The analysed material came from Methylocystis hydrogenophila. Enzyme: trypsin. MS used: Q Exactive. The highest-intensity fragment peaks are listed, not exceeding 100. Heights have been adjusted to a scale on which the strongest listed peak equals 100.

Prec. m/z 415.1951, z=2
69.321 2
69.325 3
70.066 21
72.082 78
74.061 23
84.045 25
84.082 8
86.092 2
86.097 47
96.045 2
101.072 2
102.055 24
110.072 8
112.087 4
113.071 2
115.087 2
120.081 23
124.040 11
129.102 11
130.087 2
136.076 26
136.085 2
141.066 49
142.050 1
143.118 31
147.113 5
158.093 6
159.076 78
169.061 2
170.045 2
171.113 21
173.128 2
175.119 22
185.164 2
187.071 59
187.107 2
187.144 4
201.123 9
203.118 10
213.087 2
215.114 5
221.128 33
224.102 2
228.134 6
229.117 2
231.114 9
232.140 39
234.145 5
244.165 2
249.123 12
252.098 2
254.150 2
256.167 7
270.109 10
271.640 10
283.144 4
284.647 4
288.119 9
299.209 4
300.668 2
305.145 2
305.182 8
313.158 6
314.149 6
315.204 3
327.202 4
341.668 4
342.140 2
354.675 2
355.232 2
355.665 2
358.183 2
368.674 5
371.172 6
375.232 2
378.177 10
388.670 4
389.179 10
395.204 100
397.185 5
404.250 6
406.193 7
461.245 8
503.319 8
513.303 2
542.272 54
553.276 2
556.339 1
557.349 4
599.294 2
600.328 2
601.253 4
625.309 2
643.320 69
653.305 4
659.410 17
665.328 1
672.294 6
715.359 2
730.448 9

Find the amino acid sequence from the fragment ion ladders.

A neutral mass of 828.376 Da follows from the precursor at m/z 415.1951 with charge 2+.

y series (read from the C-terminus; start 19.018, water plus a proton):
y1 175.119: +156.101 = R
y2 232.140: +57.021 = G
y3 395.204: +163.064 = Y
y4 542.272: +147.068 = F
y5 643.320: +101.048 = T
Spacing between the final y ion and MH+: 186.06 = a gap consistent with W, or A + D, or E + G

b ions: N-terminus first, starting mass one proton (1.007):
b? 187.071: +186.064 = a gap consistent with W, or A + D, or E + G
b? 288.119: +101.048 = T

What the steps support is <gap 186.064>TFYGR; they leave the rest open.

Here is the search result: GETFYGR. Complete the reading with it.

- GE: calculated 186.064, observed 186.064
Whole peptide: calculated 828.377 Da, measured 828.376.

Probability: 0.98
Fragment assignments:
74.061,imm. T
84.045,imm. E-H2O
102.055,imm. E
112.087,imm. R-NH3
120.081,imm. F
136.076,imm. Y
158.093,y1-NH3
159.076,a2
169.061,b2-H2O
175.119,y1
187.071,b2
215.114,y2-NH3
221.128,internal-TF-CO
231.114,internal-TF-H2O
232.140,y2
249.123,internal-TF
270.109,b3-H2O
271.640,y4++
288.119,b3
313.158,y5-H2O++
378.177,y3-NH3
395.204,y3
406.193,p-H2O++
542.272,y4
625.309,y5-H2O
643.320,y5